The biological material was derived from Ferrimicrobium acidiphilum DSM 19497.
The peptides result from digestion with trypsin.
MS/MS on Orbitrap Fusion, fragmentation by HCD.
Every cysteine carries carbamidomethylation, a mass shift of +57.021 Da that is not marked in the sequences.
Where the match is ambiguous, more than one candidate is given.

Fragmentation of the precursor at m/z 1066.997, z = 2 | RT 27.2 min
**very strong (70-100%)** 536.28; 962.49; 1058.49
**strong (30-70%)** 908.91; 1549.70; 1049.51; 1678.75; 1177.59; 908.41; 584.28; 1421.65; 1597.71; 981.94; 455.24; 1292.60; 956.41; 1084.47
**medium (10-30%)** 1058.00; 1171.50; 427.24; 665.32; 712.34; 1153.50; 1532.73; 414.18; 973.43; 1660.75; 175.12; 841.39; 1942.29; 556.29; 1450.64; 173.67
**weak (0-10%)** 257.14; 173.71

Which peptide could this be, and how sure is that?
AVFHEQEDQSPSLEPTYR (0.99)

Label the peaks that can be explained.
175.12 y1; 414.18 internal FHE; 427.24 a4; 455.24 b4; 536.28 y4; 584.28 b5; 665.32 y5; 712.34 b6; 841.39 b7; 908.41 y15²⁺; 908.91 y15²⁺ 13C; 956.41 b8; 962.49 y8; 973.43 y16-NH3²⁺; 981.94 y16²⁺; 1049.51 y9; 1058.00 precursor-H2O²⁺; 1058.49 precursor-NH3²⁺; 1084.47 b9; 1153.50 b10-H2O; 1171.50 b10; 1177.59 y10; 1292.60 y11; 1421.65 y12; 1549.70 y13; 1597.71 b14; 1660.75 y14-H2O; 1678.75 y14

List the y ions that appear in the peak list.
y1, y4, y5, y8, y9, y10, y11, y12, y13, y14, y15 and y16.

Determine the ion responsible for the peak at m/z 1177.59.
The signal at m/z 1177.59 is annotated y10: the last 10 residues (QSPSLEPTYR), charge 1+.

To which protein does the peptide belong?
Uncharacterized protein (FEAC_14840, A0A0D8FWP8), residues 222 to 239.